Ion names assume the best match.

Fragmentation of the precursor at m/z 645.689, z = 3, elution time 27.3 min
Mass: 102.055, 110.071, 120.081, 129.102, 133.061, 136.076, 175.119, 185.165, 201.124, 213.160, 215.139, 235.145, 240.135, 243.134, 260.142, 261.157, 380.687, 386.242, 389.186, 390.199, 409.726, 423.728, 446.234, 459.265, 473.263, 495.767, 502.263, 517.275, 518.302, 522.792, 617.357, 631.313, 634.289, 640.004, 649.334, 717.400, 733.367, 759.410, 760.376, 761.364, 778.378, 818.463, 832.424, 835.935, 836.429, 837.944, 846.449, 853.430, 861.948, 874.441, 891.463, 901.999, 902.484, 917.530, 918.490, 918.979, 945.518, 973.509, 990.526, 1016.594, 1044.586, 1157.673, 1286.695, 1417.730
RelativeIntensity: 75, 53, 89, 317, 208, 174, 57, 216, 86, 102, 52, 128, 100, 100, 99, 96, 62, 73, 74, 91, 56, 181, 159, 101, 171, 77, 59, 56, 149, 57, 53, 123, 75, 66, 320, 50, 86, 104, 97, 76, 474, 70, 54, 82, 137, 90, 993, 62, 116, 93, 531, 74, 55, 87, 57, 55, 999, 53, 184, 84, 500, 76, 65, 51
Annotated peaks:
y1 133.061
y2 261.157
y3 390.199
y5 649.334
y6 778.378
y7 891.463
y7²⁺ 446.234
y8 990.526
y8²⁺ 495.767
y14²⁺ 861.948
y15²⁺ 918.490
b2 213.160
b6 717.400
b7 846.449
b7²⁺ 423.728
b8 945.518
b8²⁺ 473.263
b9 1044.586
b9²⁺ 522.792
b10 1157.673
b14²⁺ 837.944
b15²⁺ 901.999
y6-H2O²⁺ 380.687
y7-NH3 874.441
y8-NH3 973.509
y14-NH3²⁺ 853.430
a2 185.165
a9 1016.594
p-NH3³⁺ 640.004
internal-LE-CO 215.139
internal-LE 243.134
internal-MK 260.142
internal-KEK 386.242
internal-EMK 389.186
immonium E 102.055
immonium F 120.081
Likeliest peptide: VINRFSEVVLEMKEKN - 99%
Elemental formula: C85H143N23O26S | Calculated mass: 1934.0295 Da | Matched intensity: 72% | Protein match: Phosphoesterase, RecJ-like:RNA binding S1:OB-fold nucleic acid binding domain Related protein (MMP1314, Q6LXN5) | Location: 746-761 | Precursor neutral mass: 1934.045 Da | Stretches of unproven order: N3-S6, M12-K13

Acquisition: The study covers Nitratidesulfovibrio vulgaris str. Hildenborough and Methanococcus maripaludis S2. The sample: treatment: monoculture; material: whole cells; medium: CCMA medium, anaerobic, 37 °C; time: stationary phase. The protease used was trypsin. Instrument: Orbitrap Exploris 480 (fragmentation by HCD).